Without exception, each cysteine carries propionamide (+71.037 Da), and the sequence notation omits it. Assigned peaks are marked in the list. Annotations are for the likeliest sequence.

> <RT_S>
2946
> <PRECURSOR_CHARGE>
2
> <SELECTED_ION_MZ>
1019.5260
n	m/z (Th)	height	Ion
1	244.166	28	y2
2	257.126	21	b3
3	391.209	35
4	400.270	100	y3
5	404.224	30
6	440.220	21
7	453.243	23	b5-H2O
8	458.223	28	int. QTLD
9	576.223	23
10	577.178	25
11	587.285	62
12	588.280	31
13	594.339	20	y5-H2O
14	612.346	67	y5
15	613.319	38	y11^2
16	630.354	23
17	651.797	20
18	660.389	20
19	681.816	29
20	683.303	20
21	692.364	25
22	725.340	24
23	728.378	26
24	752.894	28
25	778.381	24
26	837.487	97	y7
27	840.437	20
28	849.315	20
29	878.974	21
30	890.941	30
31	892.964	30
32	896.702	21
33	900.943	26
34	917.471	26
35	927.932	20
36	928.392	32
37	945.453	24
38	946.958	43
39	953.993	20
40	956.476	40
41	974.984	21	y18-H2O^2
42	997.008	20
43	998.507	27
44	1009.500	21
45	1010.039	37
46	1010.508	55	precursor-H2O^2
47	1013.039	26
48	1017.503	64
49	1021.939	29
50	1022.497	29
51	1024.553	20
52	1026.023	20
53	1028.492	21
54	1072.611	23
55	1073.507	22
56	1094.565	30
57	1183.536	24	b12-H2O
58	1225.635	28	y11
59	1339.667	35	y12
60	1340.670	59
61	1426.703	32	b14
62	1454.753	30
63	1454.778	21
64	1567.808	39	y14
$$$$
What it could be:
  AGQTLDINMAGEPKPDRPK | good
PTMs: none; Formula: C86H144N26O29S; Monoisotopic mass: 2037.0313 Da; Explained intensity: 33%; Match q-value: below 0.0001; Source protein: RNA-binding protein Raly (RALY, Q9UKM9); Protein's organism: Homo sapiens; Cleavage: one end was not made by the enzyme; Residues whose order the peaks leave open: A1-Q3, T4-L5, D6-I7, M9-E12, P13-K14, P15-D16, P18-K19

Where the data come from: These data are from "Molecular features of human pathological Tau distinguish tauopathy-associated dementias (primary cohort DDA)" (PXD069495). The specimen is from Homo sapiens. Sample details: material: cerebral cortex; clinical group: Alzheimer disease; extract: sarkosyl-insoluble fraction. Peptides were generated by digestion with trypsin. Spectrometer: timsTOF Pro.